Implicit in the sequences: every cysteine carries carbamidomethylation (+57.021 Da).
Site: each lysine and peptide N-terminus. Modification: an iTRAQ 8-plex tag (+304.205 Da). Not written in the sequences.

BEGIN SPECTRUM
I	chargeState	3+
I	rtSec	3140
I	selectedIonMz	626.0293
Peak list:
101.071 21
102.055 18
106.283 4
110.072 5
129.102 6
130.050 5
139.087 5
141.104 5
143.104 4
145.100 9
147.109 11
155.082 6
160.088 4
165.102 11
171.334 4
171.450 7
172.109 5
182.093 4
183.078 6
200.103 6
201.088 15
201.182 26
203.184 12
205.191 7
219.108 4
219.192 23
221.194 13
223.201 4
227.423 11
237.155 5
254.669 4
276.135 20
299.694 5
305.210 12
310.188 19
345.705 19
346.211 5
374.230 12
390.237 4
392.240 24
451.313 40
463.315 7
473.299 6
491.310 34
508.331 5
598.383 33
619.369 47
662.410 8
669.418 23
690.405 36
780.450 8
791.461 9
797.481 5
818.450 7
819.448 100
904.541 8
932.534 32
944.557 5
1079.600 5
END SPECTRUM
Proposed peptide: SVQAEIFQAFK (prob. 0.99)
Mods: only the fixed ones; Chemical formula: C73[13C]14H138N20[15N]2O23; Calculated monoisotopic mass: 1875.0716 Da; Mass error: -2.9 ppm; Matched intensity: 65%; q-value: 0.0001
Ion assignments:
imm Q	101.071
imm E	102.055
int(QA-CO)	172.109
int(QA)	200.103
int(AE)	201.088
int(FQ)	276.135
y2++	299.694
tag ion	305.210
b1	392.240
y1	451.313
a2	463.315
b2-H2O	473.299
b2	491.310
y2	598.383
b3	619.369
a4	662.410
y3	669.418
b4	690.405
y4-NH3	780.450
y4	797.481
b5	819.448
a6	904.541
b6	932.534
y5	944.557
b7	1079.600

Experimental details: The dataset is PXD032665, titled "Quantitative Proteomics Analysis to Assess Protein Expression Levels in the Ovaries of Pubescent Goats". Sample source (organism): Capra hircus. Experimental condition: strain: Anhui white goat; material: ovary; itraq mix: prepubertal and pubertal ovaries. Protein cleavage by trypsin. The experiment used Q Exactive HF as its mass spectrometer.